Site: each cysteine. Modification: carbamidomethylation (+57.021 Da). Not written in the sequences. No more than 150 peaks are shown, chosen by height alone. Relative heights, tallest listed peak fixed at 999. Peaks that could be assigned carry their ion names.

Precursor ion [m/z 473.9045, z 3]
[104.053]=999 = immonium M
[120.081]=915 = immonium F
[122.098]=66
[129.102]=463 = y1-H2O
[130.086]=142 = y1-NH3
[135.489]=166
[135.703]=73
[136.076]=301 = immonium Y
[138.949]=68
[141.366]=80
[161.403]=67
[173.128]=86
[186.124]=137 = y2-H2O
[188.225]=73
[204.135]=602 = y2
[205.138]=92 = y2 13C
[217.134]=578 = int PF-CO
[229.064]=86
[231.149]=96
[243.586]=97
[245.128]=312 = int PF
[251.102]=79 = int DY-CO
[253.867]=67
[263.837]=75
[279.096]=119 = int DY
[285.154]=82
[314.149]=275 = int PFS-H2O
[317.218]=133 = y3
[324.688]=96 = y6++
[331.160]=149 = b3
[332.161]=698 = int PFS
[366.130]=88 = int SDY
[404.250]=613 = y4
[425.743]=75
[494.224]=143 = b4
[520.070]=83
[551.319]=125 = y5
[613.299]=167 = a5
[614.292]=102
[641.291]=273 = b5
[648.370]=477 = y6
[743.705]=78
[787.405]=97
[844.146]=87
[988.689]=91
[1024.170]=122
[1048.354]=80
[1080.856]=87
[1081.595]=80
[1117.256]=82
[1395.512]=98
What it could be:
  KSDYFMPFSIGK [99%]
Molecular formula: C67H98N14O18S; Bond coverage: 8 of 11; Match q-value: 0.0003; From protein: Cytochrome P450 2C55 (Cyp2c55, Q9D816); Residues: 421-432; Organism: Mus musculus

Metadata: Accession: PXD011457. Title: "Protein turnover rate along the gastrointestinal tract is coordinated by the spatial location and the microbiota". The specimen is from Mus musculus. Sample details: fraction: SAX fraction pH 3. Digestion enzyme: trypsin. Precursor fragmentation: HCD.